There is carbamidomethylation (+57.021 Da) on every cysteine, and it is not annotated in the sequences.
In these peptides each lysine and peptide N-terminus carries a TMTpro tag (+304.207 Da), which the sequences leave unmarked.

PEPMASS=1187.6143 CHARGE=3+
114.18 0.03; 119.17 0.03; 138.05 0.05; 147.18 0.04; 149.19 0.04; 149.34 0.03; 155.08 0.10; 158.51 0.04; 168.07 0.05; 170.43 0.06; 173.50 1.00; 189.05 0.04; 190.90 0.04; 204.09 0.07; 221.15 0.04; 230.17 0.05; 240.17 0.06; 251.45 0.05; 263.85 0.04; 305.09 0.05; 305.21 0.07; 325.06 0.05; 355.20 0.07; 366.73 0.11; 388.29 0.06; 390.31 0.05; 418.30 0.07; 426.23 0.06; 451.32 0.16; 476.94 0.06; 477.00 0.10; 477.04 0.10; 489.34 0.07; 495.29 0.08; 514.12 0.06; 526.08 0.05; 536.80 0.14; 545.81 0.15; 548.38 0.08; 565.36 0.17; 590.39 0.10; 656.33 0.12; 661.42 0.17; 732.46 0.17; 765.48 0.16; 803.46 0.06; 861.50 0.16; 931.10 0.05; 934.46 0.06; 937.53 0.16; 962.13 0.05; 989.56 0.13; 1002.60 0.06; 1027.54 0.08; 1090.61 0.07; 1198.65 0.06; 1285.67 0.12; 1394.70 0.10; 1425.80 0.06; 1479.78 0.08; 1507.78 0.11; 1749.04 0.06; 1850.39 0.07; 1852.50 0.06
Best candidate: LATAAEQTCSGLPGLSSVDISNFGDSINK
Conf.: confident, 99%
Formula: C140[13C]14H252N36[15N]4O53S
Monoisotopic mass: 3559.8325 Da
Explained intensity: 40%
Backbone bonds with an ion: 16 of 28
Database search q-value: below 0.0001
Protein match: Proliferation marker protein Ki-67 (Mki67, E9PVX6)
Protein positions: 427-455
Protein's organism: Mus musculus
Observed mass: 3559.821 Da
Peak labels:
305.09 internal-CSG
305.21 cleaved tag
355.20 internal-SGLP
390.31 a1
418.30 b1
451.32 y1
489.34 b2
565.36 y2
590.39 b3
661.42 b4
732.46 b5
765.48 y4
861.50 b6
937.53 y6
989.56 b7
1027.54 y17++
1090.61 b8
1198.65 y8
1285.67 y9
1394.70 b11
1479.78 a12
1507.78 b12

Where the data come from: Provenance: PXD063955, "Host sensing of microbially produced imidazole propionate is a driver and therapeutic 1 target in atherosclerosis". In terms of species, the sample is from Mus musculus. Proteolytic enzyme: trypsin. Measured on Orbitrap Fusion (HCD).